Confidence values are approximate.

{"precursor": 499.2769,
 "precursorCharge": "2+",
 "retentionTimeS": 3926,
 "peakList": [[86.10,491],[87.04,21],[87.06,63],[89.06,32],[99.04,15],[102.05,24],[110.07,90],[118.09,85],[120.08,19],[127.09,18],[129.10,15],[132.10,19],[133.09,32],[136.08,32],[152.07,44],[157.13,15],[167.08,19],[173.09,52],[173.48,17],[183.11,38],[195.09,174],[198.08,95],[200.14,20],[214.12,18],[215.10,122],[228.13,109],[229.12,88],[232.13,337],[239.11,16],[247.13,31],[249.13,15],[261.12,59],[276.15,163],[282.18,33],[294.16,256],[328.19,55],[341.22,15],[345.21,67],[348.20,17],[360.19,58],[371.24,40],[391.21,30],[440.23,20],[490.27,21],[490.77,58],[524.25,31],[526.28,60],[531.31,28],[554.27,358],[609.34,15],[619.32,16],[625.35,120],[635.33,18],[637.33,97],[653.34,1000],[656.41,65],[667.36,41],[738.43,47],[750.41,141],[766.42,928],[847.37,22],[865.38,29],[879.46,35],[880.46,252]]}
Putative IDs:
* HGVPYVINV - confident, 99%
Molecular formula: C47H72N12O12; Monoisotopic mass: 996.5393 Da; Precursor mass error: -0.0 ppm; Bond coverage: 7 of 8; Organism: Homo sapiens; Measured neutral mass: 996.539 Da; Order not fixed by the main ion series: H1-G2
Labelled peaks: immonium L/I 86.10, immonium N 87.06, immonium H 110.07, y1 118.09, immonium Y 136.08, b2 195.09, int IN-28 200.14, y2-18 214.12, y2-17 215.10, int IN 228.13, y2 232.13, int PY 261.12, b3-18 276.15, b3 294.16, y3-17 328.19, y3 345.21, int VPY 360.19, b4 391.21, precursor-18^2 490.27, precursor-17^2 490.77, a5 526.28, b5 554.27, a6 625.35, b6-18 635.33, b6 653.34, a7 738.43, b7 766.42, b8 880.46

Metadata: organism=Homo sapiens. Conditions of this sample: run type: fraction series; strain: SK-N-MC expressing HLA-A*02:01; material: cells; health: Ewing sarcoma; treatment: untreated; extract: HLA class I peptides (bb7.2 immunoprecipitation); fraction: 2. Which protease was used? None; the peptides were measured undigested. Run on Orbitrap Fusion.